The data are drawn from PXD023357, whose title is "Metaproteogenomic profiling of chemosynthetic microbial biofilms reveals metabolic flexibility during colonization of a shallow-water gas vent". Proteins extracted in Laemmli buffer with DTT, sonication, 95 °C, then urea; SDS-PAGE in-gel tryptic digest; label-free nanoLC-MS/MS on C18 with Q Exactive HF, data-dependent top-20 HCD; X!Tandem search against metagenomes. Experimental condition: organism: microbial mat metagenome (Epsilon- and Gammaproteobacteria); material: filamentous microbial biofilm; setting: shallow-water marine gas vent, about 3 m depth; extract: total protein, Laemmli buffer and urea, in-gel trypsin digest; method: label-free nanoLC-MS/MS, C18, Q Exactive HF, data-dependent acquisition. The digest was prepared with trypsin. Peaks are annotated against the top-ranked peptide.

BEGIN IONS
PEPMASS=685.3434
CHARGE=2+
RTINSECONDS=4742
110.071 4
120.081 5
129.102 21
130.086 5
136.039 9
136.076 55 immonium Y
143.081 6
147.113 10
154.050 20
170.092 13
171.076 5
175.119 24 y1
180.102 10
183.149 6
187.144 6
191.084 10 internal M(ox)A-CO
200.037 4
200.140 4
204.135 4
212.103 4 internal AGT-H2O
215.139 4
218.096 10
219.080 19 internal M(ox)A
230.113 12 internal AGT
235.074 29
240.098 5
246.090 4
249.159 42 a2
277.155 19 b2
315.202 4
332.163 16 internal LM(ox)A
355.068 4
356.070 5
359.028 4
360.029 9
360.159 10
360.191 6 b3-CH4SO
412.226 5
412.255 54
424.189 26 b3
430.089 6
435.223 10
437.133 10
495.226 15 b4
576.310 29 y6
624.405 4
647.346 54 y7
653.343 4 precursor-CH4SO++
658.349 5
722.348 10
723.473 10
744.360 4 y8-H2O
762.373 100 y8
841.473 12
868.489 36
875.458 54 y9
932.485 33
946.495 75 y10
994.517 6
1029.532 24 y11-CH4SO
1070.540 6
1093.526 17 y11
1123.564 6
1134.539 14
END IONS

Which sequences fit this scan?
YLM(ox)AIDAGTGSVR
How sure: very strong
Probable second peptide in the scan: SM(ox)SDPIADM(ox)LTR, 2+, precursor 684.81. Ions: 235.07 is b2, 437.13 is b4, 722.35 is y6, 932.49 is y8, 1134.54 is y10